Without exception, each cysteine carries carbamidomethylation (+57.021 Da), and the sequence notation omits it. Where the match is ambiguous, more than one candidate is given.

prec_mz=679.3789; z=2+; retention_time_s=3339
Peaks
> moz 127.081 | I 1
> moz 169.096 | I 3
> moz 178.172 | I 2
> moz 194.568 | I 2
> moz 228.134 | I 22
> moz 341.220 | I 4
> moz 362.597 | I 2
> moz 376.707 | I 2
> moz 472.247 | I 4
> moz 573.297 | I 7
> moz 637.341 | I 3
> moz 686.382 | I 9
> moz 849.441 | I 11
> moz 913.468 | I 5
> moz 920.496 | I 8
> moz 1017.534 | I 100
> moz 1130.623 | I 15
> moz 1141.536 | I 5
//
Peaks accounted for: {"y4+": 472.25, "y5+": 573.30, "y6+": 686.38, "y7+": 849.44, "y8+": 920.50, "y9+": 1017.53, "y10+": 1130.62, "b2+": 228.13, "b3+": 341.22, "internal PA": 169.10}
Peptide call: LNLPAYLTPEAR, 99%
Modified residues: none | Formula: C62H100N16O18 | Backbone bonds with an ion: 7 of 11 | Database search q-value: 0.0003 | From protein: Ribosomal protein S6 kinase (S6k, P91656) | Location: 296-307 | Protein's organism: Drosophila melanogaster | Order not shown by the fragments: L1-N2, P9-R12

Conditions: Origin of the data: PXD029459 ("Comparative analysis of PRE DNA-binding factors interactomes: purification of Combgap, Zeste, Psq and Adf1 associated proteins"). This sample is of Drosophila melanogaster origin. The digestion used trypsin. What were the spectra measured on? Orbitrap Fusion Lumos.